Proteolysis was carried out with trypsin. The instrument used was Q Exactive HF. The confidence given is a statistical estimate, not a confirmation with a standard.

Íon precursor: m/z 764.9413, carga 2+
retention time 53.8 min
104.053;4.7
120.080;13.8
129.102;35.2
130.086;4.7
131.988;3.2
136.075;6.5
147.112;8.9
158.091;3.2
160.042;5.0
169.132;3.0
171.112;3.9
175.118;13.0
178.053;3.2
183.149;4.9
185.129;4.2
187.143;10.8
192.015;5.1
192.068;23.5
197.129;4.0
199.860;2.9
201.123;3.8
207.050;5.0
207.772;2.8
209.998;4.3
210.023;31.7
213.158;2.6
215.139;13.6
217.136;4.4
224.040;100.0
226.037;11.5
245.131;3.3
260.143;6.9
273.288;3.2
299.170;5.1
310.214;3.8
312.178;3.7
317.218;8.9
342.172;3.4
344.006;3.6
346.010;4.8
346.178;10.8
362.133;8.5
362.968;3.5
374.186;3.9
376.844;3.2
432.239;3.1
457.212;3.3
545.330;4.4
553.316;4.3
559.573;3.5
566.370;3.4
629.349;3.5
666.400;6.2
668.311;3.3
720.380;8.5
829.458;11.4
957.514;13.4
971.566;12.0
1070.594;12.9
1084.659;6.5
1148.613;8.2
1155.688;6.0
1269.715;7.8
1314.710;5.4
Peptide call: TIMLLQYLQIHR 90%
Calculated mass: 1527.8596 Da
Backbone bonds with an ion: 9 of 11
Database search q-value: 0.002
Neutral mass: 1527.868 Da
Fragment assignments:
ion	m/z
immonium M	104.053
immonium Y	136.075
y(1)-NH3	158.091
y(1)	175.118
a(2)	187.143
b(2)-H2O	197.129
b(2)	215.139
y(2)	312.178
b(3)	346.178
y(4)	553.316
y(5)	666.400
y(6)	829.458
y(7)	957.514
y(8)	1070.594
y(10)	1314.710
Probably mixed in: MKNALAELIIDGIK, 2+, precursor 764.94. Ions: y(1) 147.112, b(2) 260.143, y(3) 317.218, y(4) 432.239, y(9) 971.566, y(10) 1084.659, y(11) 1155.688